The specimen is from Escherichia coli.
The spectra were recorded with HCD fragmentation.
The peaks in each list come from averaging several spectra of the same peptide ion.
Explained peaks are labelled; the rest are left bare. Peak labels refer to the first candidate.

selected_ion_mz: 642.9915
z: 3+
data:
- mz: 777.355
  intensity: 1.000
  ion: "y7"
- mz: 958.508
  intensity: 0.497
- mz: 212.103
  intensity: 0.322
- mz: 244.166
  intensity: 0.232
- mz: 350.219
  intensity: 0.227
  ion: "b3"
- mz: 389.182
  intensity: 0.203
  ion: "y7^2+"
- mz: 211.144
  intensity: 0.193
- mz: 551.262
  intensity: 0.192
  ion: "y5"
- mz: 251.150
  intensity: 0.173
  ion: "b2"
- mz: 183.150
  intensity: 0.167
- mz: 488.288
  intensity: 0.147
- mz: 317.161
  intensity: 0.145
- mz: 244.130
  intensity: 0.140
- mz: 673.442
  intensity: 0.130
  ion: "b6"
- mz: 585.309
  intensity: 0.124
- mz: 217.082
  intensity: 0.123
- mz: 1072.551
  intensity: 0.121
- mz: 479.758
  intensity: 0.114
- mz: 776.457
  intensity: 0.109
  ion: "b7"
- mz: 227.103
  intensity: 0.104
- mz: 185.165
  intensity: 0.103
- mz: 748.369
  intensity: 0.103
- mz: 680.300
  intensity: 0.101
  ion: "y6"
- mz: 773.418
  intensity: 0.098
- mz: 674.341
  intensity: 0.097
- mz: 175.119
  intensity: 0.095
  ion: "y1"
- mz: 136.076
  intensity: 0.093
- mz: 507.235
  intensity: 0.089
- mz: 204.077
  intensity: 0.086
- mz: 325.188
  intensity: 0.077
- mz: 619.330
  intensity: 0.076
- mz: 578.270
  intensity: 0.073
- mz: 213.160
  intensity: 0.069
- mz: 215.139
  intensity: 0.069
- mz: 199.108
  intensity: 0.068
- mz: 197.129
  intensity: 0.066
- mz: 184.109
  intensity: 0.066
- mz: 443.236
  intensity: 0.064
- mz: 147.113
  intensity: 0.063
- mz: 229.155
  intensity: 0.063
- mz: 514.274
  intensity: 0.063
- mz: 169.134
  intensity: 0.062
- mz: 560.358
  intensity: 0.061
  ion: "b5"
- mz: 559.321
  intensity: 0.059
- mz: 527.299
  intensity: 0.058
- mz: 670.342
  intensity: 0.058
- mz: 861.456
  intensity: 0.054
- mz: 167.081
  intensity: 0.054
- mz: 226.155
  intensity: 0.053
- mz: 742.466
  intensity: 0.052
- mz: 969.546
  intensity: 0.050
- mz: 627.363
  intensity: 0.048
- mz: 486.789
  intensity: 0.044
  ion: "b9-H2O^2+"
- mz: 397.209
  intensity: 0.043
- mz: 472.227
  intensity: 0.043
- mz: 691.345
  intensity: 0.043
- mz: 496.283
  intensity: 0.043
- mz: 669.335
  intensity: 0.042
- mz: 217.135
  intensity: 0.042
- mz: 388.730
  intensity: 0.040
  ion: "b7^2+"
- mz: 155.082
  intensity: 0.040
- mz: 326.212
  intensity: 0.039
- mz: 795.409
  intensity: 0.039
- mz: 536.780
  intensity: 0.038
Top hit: LHVPLICITGCPESSMAR
Reliability: 0.99
Lower-ranked matches: nothing close
Mods: none
Theoretical neutral mass: 1925.9525 Da
Bonds covered: 9 of 17
Stretches of unproven order: L1-H2, P4-L5, I8-C11, S14-A17